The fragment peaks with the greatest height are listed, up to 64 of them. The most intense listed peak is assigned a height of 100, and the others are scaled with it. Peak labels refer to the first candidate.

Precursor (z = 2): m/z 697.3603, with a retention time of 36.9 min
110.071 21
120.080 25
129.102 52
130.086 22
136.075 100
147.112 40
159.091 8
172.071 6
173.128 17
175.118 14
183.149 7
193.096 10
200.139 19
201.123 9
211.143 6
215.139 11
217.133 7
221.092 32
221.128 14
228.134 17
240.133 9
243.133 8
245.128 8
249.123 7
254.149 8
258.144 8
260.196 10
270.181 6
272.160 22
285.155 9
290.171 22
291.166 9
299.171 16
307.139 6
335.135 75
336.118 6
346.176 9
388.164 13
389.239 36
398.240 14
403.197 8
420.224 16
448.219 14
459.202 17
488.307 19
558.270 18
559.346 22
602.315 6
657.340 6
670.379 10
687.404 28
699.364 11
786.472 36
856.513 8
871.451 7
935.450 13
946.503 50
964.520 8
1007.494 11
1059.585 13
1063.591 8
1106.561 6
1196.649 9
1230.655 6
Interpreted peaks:
- y1, 147.112
- y2, 290.171
- y3, 389.239
- y4, 488.307
- y5, 559.346
- y6, 687.404
- y7, 786.472
- y8, 946.503
- y9, 1059.585
- y11, 1230.655
- b2, 221.092
- b3, 335.135
- b4, 448.219
- y1-H2O, 129.102
- y1-NH3, 130.086
- y2-H2O, 272.160
- y6-NH3, 670.379
- a2, 193.096
- a3, 307.139
- a4, 420.224
- int GN, 172.071
- int NL-CO, 200.139
- int VE(+14.02)-CO, 215.139
- int NL, 228.134
- int VE(+14.02), 243.133
- int AVV, 270.181
- int GNL, 285.155
- int VQA, 299.171
- int NLC(+57.02), 388.164
- int VQAV, 398.240
- int C(+57.02)VQA, 459.202
- imm(Y), 136.075
Hits:
* YGNLC(+57.02)VQAVVE(+14.02)K	90%
Modifications: carbamidomethylation on C5 and methylation on E11
Chemical formula: C61H100N16O19S
Precursor error: -0.8 ppm
Intensity explained: 70%
Bond coverage: 11 of 11
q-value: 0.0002
Neutral mass: 1392.706 Da
Residues whose order the peaks leave open: none

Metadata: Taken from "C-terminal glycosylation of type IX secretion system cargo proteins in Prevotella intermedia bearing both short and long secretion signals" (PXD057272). Organism(s): Prevotella intermedia ATCC 25611 = DSM 20706. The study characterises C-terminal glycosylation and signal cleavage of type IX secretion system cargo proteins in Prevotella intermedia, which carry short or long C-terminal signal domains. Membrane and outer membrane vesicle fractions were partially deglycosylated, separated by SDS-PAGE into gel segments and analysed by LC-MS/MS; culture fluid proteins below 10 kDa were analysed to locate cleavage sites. Sample conditions: strain: ATCC 25611; medium: brain-heart infusion and tryptic soy broth with hemin, vitamin K and cysteine; time: 24 h growth. Proteins were cut into peptides with trypsin. Instrument = Orbitrap Fusion Lumos.